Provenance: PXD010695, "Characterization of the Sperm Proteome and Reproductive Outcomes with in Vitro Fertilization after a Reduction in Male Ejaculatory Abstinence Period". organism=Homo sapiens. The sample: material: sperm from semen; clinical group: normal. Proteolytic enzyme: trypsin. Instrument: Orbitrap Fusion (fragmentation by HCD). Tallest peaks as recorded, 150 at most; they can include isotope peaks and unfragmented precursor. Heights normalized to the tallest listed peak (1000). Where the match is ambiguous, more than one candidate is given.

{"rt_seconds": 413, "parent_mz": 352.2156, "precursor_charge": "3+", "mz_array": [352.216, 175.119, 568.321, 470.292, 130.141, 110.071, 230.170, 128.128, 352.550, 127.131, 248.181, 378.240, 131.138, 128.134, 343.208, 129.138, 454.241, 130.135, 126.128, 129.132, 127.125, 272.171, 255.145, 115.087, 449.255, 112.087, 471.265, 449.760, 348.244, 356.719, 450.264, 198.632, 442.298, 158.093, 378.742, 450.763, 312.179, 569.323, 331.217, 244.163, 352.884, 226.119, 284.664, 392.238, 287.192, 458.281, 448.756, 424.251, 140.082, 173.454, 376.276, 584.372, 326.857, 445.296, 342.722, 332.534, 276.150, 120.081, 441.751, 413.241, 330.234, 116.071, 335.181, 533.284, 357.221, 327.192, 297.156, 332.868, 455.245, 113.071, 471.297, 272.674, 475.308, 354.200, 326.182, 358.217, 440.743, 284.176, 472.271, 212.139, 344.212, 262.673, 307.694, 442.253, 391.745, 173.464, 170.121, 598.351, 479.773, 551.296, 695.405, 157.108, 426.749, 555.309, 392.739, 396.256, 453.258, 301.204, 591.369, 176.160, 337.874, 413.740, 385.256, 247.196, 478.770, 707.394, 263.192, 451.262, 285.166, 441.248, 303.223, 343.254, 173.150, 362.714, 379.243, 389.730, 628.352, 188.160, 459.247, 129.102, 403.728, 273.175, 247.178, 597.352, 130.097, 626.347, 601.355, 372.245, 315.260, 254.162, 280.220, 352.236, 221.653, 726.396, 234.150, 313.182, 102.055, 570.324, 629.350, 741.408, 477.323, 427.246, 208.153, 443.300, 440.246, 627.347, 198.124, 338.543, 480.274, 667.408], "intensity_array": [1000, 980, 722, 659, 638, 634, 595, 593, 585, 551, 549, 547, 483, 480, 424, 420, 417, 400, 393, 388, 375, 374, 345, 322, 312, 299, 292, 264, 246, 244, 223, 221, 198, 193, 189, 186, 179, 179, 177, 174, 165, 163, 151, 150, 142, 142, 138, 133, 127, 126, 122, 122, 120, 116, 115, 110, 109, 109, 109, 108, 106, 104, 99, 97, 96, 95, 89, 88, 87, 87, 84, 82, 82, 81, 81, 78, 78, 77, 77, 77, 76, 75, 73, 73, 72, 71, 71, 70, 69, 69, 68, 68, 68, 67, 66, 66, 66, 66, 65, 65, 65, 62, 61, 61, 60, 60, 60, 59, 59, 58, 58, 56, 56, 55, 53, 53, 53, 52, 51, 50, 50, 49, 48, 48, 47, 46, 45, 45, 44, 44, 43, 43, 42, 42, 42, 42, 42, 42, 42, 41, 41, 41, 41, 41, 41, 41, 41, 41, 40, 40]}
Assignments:
ion	m/z
y1 +R	175.12
y2 +P	272.17
y3 +A	343.21
y4 +Q	471.27
y5 +P	568.32
y5++	284.66
y6++ +R	362.71
b1 +(tmt)-T	331.22
b2++ +R	244.16
b3 +P	584.37
b4++ +Q	356.72
b5++ +A	392.24
y1-H2O	157.11
y1-NH3	158.09
y2-H2O	254.16
y2-NH3	255.15
y3-NH3	326.18
y4-H2O	453.26
y4-NH3	454.24
y5-NH3	551.30
y5-NH3++	276.15
y6-NH3	707.39
y6-NH3++	354.20
b2-NH3	470.29
b3-NH3++	284.18
b4-NH3	695.41
a1	303.22
prec+++	352.22
int(PQA)	297.16
Imm-R-NH3	112.09
intact tag	230.17
reporter ion	126.13
reporter ion	127.13
reporter ion	127.13
reporter ion	128.13
reporter ion	128.13
reporter ion	129.13
reporter ion	129.14
reporter ion	130.14
reporter ion	130.14
reporter ion	131.14
y2 M+1	273.18
y5++ M+1	285.17
y3 M+1	344.21
prec+++ M+1	352.55
prec+++ M+2	352.88
b4++ M+1	357.22
b5++ M+1	392.74
y4-NH3 M+1	455.25
b2-NH3 M+1	471.30
y4 M+1	472.27
y5 M+1	569.32
y5 M+2	570.32
Shortlist: {"(tmt)-TRPQAPR": "firm"}
Calculated monoisotopic mass: 1053.6246 Da | Error: +0.3 ppm | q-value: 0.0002 | Protein's organism: Homo sapiens